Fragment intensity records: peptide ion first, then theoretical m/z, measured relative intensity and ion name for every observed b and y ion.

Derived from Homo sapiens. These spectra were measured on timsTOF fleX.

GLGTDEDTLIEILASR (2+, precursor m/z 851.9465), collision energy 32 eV
228.134 18% b3,
262.151 11% y2,
329.182 42% b4,
333.188 24% y3,
444.209 29% b5,
446.272 61% y4,
559.356 34% y5,
573.251 19% b6,
688.278 30% b7,
688.399 100% y6,
789.326 24% b8,
801.483 72% y7,
902.410 27% b9,
914.567 25% y8,
1015.494 24% b10,
1015.615 23% y9,
1130.642 15% y10,
1144.537 16% b11,
1257.621 12% b12,
1259.684 22% y11,
1370.705 11% b13,
1374.711 7% y12,
1441.742 8% b14,
1528.774 3% b15,
1532.780 9% y14

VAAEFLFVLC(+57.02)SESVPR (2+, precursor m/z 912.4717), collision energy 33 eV
272.172 43% y2,
371.193 44% b4,
371.240 90% y3,
458.272 61% y4,
518.261 100% b5,
631.345 59% b6,
674.347 58% y6,
778.413 32% b7,
834.377 46% y7,
877.482 42% b8,
947.461 28% y8,
990.566 45% b9,
1046.530 43% y9,
1150.597 10% b10,
1193.598 30% y10,
1306.682 54% y11

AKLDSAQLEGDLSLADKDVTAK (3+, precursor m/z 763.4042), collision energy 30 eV
418.266 69% y4,
666.854 87% y13++,
714.378 55% b7,
731.375 70% y14++,
776.415 62% y7,
814.412 34% b16++,
827.462 20% b8,
847.452 56% y8,
878.460 72% b17++,
930.981 66% y18++,
935.973 55% b18++,
988.495 51% y19++,
1045.037 100% y20++,
1047.568 42% y10,
1128.553 18% b11,
1160.652 8% y11,
1332.701 11% y13

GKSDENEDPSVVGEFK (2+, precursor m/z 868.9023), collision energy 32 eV
480.245 76% y4,
579.314 100% y5,
678.382 88% y6,
875.338 58% b8,
977.494 14% y9

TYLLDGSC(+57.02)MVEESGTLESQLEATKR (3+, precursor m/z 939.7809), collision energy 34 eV
265.118 42% b2,
378.202 9% b3,
491.286 62% b4,
604.341 20% y5,
606.313 93% b5,
638.349 62% y11++,
666.859 75% y12++,
750.367 40% b7,
839.418 73% y15++,
845.484 48% y7,
888.952 9% y16++,
932.516 57% y8,
954.473 55% y17++,
1034.488 46% y18++,
1078.004 60% y19++,
1106.515 100% y20++,
1164.028 55% y21++,
1220.570 91% y22++,
1277.112 43% y23++

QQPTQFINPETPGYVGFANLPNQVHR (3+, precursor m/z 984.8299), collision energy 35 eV
583.283 56% b5,
598.320 49% y10++,
626.831 25% y11++,
730.352 46% b6,
750.401 72% y6,
885.458 86% y16++,
957.479 45% b8,
998.505 79% y18++,
1048.565 65% y9,
1055.527 55% y19++,
1112.069 54% y20++,
1185.603 65% y21++,
1252.655 30% y11,
1284.622 9% b11,
1348.683 100% y24++

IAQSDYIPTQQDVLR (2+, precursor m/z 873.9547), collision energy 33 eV
288.203 13% y2,
313.187 16% b3,
387.271 17% y3,
400.219 20% b4,
502.298 22% y4,
515.246 27% b5,
630.357 16% y5,
678.309 46% b6,
758.416 14% y6,
791.393 100% b7,
859.463 9% y7,
888.446 9% b8,
956.516 89% y8,
989.494 7% b9,
1069.600 13% y9,
1117.552 5% b10,
1232.663 8% y10,
1245.611 15% b11,
1347.690 8% y11,
1360.638 6% b12,
1434.722 9% y12,
1572.790 9% b14

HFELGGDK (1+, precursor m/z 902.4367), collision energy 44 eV
414.177 86% b3,
489.267 100% y5,
527.261 82% b4,
618.309 52% y6,
641.304 53% b6,
756.331 29% b7,
765.378 62% y7

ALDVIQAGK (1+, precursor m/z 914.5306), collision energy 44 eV
399.224 68% b4,
403.230 44% y4,
512.308 72% b5,
516.314 66% y5,
615.382 100% y6,
640.366 59% b6,
711.404 45% b7,
730.409 70% y7,
768.425 38% b8

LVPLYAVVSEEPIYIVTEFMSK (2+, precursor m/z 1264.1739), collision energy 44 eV
512.254 100% y4,
657.397 50% b6,
756.465 43% b7,
841.412 72% y7,
1327.697 43% y11